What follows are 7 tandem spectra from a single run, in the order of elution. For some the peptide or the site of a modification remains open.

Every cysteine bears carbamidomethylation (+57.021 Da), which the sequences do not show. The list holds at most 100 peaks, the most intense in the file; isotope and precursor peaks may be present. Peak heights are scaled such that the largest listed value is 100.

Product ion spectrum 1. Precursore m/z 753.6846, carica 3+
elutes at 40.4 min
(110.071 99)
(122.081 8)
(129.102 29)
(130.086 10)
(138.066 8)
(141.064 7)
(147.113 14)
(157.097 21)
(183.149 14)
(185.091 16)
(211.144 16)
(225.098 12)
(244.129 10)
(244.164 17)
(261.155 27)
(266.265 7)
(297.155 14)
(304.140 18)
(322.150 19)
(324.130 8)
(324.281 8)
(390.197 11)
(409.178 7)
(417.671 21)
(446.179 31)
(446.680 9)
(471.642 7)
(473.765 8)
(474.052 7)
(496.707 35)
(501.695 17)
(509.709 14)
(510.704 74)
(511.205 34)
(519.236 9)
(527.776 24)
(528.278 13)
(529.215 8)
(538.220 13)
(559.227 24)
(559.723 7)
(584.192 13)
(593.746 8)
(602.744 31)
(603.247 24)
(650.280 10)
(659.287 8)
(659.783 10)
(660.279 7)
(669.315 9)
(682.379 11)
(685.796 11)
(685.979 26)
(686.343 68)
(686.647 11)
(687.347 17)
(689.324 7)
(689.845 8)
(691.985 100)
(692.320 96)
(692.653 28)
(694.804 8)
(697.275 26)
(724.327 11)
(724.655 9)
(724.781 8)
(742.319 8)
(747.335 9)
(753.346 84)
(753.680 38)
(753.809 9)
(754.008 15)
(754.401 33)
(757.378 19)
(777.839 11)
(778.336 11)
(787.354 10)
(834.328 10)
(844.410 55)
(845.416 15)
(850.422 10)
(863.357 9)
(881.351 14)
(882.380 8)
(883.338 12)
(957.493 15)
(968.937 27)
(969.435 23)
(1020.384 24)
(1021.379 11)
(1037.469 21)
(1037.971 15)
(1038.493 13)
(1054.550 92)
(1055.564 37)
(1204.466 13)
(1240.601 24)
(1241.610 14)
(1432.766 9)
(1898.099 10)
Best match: SPHSDDELHGEPLSAPAQENK with an M+1 precursor
Conf.: 0.99
Modified residues: none
Calculated mass: 2257.0247 Da
Matched peaks: imm. H (110.071) | y1-H2O (129.102) | y1-NH3 (130.086) | y1 (147.113) | a2 (157.097) | int PL-CO (183.149) | b2 (185.091) | int PL (211.144) | int HS (225.098) | y2-NH3 (244.129) | y2 (261.155) | int PAQ (297.155) | b3-H2O (304.140) | b3 (322.150) | int HGE (324.130) | y3 (390.197) | b4 (409.178) | b9²⁺ (509.709) | y10²⁺ (527.776) | y10²⁺ iso1 (528.278) | b10-H2O²⁺ (529.215) | b10²⁺ (538.220) | b11-H2O²⁺ (593.746) | b11²⁺ (602.744) | b11²⁺ iso1 (603.247) | y6-NH3 (669.315) | y6 (686.343) | y6 iso1 (687.347) | y13²⁺ (689.324) | y19³⁺ (691.985) | y19³⁺ iso1 (692.320) | y19³⁺ iso2 (692.653) | b14-H2O²⁺ (742.319) | precursor-H2O³⁺ (747.335) | precursor³⁺ (753.346) | precursor³⁺ iso1 (753.680) | precursor³⁺ iso2 (754.008) | y7 (757.378) | b15-H2O²⁺ (777.839) | b15-H2O²⁺ iso1 (778.336) | y8 (844.410) | y8 iso1 (845.416) | b8-H2O (863.357) | b8 (881.351) | y9 (957.493) | y18²⁺ (968.937) | y18²⁺ iso1 (969.435) | y19²⁺ (1037.469) | y19²⁺ iso1 (1037.971) | y10 (1054.550) | b11 (1204.466) | y12 (1240.601) | y12 iso1 (1241.610)

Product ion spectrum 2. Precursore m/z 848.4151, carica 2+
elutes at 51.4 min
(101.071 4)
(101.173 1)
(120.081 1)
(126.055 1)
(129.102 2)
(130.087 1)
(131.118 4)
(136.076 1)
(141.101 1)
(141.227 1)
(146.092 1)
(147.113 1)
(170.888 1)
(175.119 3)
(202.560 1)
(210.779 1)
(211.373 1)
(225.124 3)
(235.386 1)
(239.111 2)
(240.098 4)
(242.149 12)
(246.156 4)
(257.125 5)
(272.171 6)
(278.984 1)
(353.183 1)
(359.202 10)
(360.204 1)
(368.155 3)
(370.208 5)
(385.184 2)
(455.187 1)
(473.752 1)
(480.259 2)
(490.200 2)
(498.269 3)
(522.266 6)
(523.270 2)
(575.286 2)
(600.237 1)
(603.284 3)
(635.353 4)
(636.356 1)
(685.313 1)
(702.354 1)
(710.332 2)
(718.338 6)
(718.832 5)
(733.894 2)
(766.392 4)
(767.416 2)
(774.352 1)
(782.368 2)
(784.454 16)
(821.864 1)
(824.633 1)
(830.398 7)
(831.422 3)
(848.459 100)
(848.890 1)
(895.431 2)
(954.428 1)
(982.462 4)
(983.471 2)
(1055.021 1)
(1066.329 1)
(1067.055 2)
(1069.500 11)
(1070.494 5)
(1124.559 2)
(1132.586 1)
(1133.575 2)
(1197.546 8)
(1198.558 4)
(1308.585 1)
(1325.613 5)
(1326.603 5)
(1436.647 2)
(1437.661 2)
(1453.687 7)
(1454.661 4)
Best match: LQQQQSSEMIYSPR with an M+1 precursor
Conf.: 0.99
Modified residues: none
Calculated mass: 1693.8094 Da
Matched peaks: imm. Q (101.071) | imm. Y (136.076) | y1 (175.119) | b2-NH3 (225.124) | b2 (242.149) | int QQ (257.125) | y2 (272.171) | b3-NH3 (353.183) | y3 (359.202) | y3 iso1 (360.204) | b3 (370.208) | int QQQ (385.184) | b4-H2O (480.259) | b4 (498.269) | y4 (522.266) | y4 iso1 (523.270) | y5 (635.353) | y5 iso1 (636.356) | y12-H2O²⁺ (718.338) | y6 (766.392) | b7-H2O (782.368) | y7 (895.431) | y8 (982.462) | y8 iso1 (983.471) | y9 (1069.500) | y10 (1197.546) | y10 iso1 (1198.558) | y11-NH3 (1308.585) | y11 (1325.613) | y12-NH3 (1436.647) | y12-NH3 iso1 (1437.661) | y12 (1453.687)

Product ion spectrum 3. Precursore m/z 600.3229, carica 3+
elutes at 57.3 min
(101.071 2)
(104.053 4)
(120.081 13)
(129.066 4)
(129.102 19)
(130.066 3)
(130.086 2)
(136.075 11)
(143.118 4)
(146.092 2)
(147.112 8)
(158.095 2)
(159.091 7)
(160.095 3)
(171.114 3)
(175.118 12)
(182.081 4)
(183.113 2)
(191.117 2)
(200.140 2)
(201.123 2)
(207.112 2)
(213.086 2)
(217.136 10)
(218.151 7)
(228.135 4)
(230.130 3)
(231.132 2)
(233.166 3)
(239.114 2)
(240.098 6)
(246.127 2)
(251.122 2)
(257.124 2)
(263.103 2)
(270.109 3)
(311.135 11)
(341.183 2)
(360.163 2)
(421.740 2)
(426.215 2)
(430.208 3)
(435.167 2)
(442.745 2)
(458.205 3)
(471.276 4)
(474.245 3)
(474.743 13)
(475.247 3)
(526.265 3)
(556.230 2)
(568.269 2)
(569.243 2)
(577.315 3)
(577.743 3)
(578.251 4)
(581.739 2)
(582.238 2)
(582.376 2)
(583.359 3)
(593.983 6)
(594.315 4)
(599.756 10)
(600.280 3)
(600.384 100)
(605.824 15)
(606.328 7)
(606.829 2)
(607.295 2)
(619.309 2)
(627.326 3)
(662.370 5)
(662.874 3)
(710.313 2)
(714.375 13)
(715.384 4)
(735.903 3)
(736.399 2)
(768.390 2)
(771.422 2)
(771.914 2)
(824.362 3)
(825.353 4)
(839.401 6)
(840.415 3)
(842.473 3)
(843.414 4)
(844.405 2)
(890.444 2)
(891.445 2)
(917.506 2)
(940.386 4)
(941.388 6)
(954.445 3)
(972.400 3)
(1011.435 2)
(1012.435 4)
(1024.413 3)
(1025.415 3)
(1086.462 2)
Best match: QQAFIGPDVKPNDAVAK with an M+1 precursor
Conf.: 0.99
Modified residues: none
Calculated mass: 1796.9421 Da
Protein: Uncharacterized protein (AXG93_4170s1040, A0A176VML5)
Matched peaks: a1 (101.071) | imm. F (120.081) | y1-H2O (129.102) | y1-NH3 (130.086) | y1 (147.112) | y2-H2O (200.140) | y2-NH3 (201.123) | y2 (218.151) | b2-H2O (239.114) | b2-NH3 (240.098) | b2 (257.124) | int GPD (270.109) | b3-NH3 (311.135) | y8²⁺ (421.740) | b4-NH3 (458.205) | y9²⁺ (471.276) | int PNDAVA (568.269) | y11²⁺ (577.315) | precursor-H2O³⁺ (593.983) | precursor-H2O³⁺ iso1 (594.315) | y12²⁺ (605.824) | y12²⁺ iso1 (606.328) | y12²⁺ iso2 (606.829) | b6-H2O (627.326) | y13²⁺ (662.370) | y13²⁺ iso1 (662.874) | y7 (714.375) | y7 iso1 (715.384) | y14²⁺ (735.903) | y14²⁺ iso1 (736.399) | y15²⁺ (771.422) | b8-H2O (839.401) | y8 (842.473)

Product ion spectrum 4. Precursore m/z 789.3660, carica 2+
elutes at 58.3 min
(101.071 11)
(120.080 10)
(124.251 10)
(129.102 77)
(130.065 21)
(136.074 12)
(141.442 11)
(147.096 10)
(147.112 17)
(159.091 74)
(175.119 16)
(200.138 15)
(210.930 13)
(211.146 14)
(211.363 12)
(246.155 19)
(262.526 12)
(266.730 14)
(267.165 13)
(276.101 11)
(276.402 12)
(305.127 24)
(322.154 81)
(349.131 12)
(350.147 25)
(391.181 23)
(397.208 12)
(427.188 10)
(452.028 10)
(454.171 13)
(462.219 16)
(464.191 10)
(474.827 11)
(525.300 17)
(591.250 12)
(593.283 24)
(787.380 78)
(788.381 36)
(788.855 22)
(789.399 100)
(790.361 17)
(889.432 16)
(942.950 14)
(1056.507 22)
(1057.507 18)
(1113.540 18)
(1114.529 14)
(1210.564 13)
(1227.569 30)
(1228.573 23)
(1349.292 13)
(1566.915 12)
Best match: WYNGPATPVEAKDE with an M+1 precursor
Conf.: 0.85
Modified residues: none
Calculated mass: 1575.7205 Da
Protein: Mitochondrial pyruvate carrier (AXG93_1862s1380, A0A176W7X4)
Matched peaks: imm. Y (136.074) | imm. W (159.091) | int AK (200.138) | a2 (322.154) | b2 (350.147) | y3 (391.181) | int PVEA (397.208) | y4 (462.219) | b3 (464.191) | int PVEAK (525.300) | y7 (787.380) | y7 iso1 (788.381) | y10 (1056.507) | y10 iso1 (1057.507) | y11 (1113.540) | y12-NH3 (1210.564) | y12 (1227.569) | y12 iso1 (1228.573)

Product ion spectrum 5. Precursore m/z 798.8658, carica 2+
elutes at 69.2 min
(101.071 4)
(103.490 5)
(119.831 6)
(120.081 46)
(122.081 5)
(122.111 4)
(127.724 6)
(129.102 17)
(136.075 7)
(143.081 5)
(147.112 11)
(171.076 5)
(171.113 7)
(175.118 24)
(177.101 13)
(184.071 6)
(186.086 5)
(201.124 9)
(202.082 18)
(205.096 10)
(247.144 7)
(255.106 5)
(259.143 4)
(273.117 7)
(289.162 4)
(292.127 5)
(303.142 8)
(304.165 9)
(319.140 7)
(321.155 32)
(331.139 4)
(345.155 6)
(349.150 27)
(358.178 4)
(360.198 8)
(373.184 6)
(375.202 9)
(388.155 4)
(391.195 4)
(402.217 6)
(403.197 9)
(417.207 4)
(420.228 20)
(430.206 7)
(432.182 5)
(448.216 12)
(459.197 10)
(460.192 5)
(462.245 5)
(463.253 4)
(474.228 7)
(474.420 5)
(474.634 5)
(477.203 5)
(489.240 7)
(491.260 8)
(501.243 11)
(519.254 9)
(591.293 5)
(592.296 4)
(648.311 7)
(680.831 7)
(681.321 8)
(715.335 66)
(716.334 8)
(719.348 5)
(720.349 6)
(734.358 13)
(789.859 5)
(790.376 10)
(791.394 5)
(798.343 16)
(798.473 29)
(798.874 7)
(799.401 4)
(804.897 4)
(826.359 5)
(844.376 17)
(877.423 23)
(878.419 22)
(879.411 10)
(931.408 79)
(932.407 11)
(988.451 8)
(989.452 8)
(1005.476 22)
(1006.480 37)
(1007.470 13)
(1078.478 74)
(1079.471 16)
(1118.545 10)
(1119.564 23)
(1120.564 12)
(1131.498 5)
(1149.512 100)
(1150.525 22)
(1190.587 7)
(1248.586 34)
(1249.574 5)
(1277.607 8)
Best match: GSGFVAFSQ(deam)PEEANR
Conf.: 0.99
Modified residues: deamidation on Q9
Calculated mass: 1595.7216 Da
Error: -2.8 ppm
Matched peaks: imm. F (120.081) | int VA (171.113) | y1 (175.118) | int GF-CO (177.101) | b3-H2O (184.071) | int AN (186.086) | b3 (202.082) | int GF (205.096) | int FV (247.144) | y2 (289.162) | int SGF (292.127) | int GFV (304.165) | a4 (321.155) | b4-H2O (331.139) | b4 (349.150) | y3 (360.198) | int GFVA (375.202) | int SGFV (391.195) | b5-H2O (430.206) | b5 (448.216) | y4 (489.240) | a6 (491.260) | b6-H2O (501.243) | b6 (519.254) | b7-H2O (648.311) | y6 (715.335) | y6 iso1 (716.334) | precursor-H2O²⁺ (789.859) | y7-H2O (826.359) | y7 (844.376) | y8 (931.408) | y8 iso1 (932.407) | y9 (1078.478) | y10-H2O (1131.498) | y10 (1149.512) | y10 iso1 (1150.525) | y11 (1248.586)

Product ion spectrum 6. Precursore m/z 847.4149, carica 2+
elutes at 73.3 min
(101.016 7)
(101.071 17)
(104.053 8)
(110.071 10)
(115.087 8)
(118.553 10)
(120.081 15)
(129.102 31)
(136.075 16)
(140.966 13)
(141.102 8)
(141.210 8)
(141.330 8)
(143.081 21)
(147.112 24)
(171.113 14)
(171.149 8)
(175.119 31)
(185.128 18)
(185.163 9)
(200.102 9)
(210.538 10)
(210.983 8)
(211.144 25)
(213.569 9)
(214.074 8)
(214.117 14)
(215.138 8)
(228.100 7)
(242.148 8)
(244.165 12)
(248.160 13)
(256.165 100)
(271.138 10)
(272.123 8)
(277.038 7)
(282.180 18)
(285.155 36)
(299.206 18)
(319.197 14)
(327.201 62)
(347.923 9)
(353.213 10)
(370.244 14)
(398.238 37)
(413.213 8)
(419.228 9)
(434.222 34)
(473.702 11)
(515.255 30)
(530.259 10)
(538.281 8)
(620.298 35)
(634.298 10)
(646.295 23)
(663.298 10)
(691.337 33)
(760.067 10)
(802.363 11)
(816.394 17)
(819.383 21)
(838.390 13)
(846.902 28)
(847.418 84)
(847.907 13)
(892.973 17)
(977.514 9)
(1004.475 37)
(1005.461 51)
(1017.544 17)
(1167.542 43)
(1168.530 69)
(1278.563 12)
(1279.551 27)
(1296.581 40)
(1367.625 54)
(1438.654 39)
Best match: AALAAQYGQ(deam)QAWDATK
Conf.: 0.65
Not ruled out: AALAAQ(deam)YGQQAWDATK, probability 0.25; AALAAQYGQQ(deam)AWDATK, probability 0.05
Positional isomers that this scan does not fully resolve.
Protein: Uncharacterized protein (AXG93_1793s1280, A0A176WJ48)
Matched peaks under the best match: imm. Q (101.071) | a2 (115.087) | y1-H2O (129.102) | imm. Y (136.075) | b2 (143.081) | y1 (147.112) | int AL (185.128) | int AQ (200.102) | y2 (248.160) | b3 (256.165) | int AAQ (271.138) | a4 (299.206) | y3 (319.197) | b4 (327.201) | a5 (370.244) | b5 (398.238) | y4 (434.222) | y5 (620.298) | y6 (691.337) | y7-NH3 (802.363) | y9 (1005.461) | y10 (1168.530) | y11-H2O (1278.563) | y11-NH3 (1279.551) | y11 (1296.581) | y12 (1367.625) | y13 (1438.654)

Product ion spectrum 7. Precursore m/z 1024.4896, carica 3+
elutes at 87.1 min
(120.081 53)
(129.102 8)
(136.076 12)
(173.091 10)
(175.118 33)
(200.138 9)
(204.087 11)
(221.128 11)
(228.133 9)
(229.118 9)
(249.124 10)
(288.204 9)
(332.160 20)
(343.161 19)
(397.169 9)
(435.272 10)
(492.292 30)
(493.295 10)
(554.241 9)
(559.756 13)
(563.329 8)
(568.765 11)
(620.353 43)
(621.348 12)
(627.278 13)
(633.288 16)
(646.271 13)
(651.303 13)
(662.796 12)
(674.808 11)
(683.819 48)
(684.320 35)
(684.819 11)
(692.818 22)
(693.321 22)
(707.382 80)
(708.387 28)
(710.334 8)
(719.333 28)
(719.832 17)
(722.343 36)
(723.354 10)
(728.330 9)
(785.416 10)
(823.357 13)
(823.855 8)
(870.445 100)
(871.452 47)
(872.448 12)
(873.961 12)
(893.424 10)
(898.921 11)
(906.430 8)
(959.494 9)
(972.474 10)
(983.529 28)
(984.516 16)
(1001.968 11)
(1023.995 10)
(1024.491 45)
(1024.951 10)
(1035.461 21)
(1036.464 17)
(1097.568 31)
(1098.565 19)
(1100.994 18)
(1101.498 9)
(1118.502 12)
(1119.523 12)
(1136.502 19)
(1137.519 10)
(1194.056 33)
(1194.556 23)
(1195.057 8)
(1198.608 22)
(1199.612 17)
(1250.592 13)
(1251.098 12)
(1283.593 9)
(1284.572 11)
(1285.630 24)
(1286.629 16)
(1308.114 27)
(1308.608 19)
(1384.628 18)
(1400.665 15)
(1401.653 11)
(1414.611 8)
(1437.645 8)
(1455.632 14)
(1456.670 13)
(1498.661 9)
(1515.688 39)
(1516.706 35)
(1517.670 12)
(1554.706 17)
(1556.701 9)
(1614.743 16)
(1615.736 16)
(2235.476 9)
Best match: IDGLHDAPSETFTAVDDSTNLYSGAGFIR with an M+2 precursor
Conf.: 0.99
Modified residues: none
Calculated mass: 3068.4363 Da
Protein: FAD-binding PCMH-type domain-containing protein (AXG93_522s1080, A0A176VUK3)
Matched peaks: imm. F (120.081) | imm. Y (136.076) | int TA (173.091) | y1 (175.118) | int NL-CO (200.138) | int TF-CO (221.128) | int NL (228.133) | b2 (229.118) | int TF (249.124) | y2 (288.204) | y3 (435.272) | y4 (492.292) | y4 iso1 (493.295) | b11-H2O²⁺ (559.756) | y5 (563.329) | b11²⁺ (568.765) | y6 (620.353) | b6-H2O (633.288) | b6 (651.303) | b13-H2O²⁺ (683.819) | b13-H2O²⁺ iso1 (684.320) | b13-H2O²⁺ iso2 (684.819) | b13²⁺ (692.818) | b13²⁺ iso1 (693.321) | y7 (707.382) | y7 iso1 (708.387) | b14-H2O²⁺ (719.333) | b14-H2O²⁺ iso1 (719.832) | b7 (722.343) | b14²⁺ (728.330) | y8 (870.445) | y8 iso1 (871.452) | y8 iso2 (872.448) | b9 (906.430) | y9 (983.529) | b10 (1035.461) | b10 iso1 (1036.464) | y10 (1097.568) | y10 iso1 (1098.565) | b11-H2O (1118.502) | b11 (1136.502) | y11 (1198.608) | y11 iso1 (1199.612) | b12 (1283.593) | y12 (1285.630) | y12 iso1 (1286.629) | b13 (1384.628) | y13 (1400.665) | b14-H2O (1437.645) | y14-NH3 (1498.661) | y14 (1515.688) | b15 (1554.706) | y15 (1614.743) | y15 iso1 (1615.736)

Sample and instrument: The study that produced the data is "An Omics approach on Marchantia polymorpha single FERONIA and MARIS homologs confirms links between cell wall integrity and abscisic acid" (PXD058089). The sample analysed here came from Marchantia polymorpha. Cleavage enzyme: trypsin. These are HCD spectra acquired on Q Exactive Plus.